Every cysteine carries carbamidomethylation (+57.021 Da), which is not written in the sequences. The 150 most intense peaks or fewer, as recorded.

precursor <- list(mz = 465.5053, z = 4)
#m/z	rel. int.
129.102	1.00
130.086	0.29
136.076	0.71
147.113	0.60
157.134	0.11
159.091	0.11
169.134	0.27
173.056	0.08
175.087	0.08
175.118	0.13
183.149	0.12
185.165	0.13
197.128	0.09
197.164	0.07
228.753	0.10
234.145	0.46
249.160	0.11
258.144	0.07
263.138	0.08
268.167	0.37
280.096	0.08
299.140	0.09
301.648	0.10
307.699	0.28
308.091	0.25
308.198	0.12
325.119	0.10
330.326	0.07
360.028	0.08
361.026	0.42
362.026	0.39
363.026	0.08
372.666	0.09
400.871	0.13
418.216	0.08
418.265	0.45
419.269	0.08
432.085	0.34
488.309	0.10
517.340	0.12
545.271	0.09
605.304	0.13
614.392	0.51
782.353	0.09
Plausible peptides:
- KFGCHNYKPLPVALSK	probable, 90%
Mods: only the fixed ones | Formula: C86H135N23O21S | Intensity explained: 59% | Cleavages seen: 6 of 15 | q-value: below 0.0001
Explained peaks: 129.102 (y1-18); 136.076 (imm. Y); 147.113 (y1); 614.392 (y6); 234.145 (y2); 418.265 (y4); 268.167 (internal-PVA); 130.086 (y1-17); 307.699 (y6(2+)); 169.134 (internal-PV-28); 308.198 (internal-PLP); 517.340 (y5); 197.128 (internal-PV); 372.666 (b6(2+)); 419.269 (y4 13C)

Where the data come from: Sample organism: Caenorhabditis elegans. Sample details: material: whole animals, neuronal proteins labelled by TurboID; genotype: pan-neuronal pkc-1(A160E) gain of function; pan-neuronal TurboID; time: young adult; extract: streptavidin-enriched proteins, total peptides. The protein sample was treated with trypsin for digestion. Fragmentation was carried out by HCD, with Q Exactive HF as the instrument.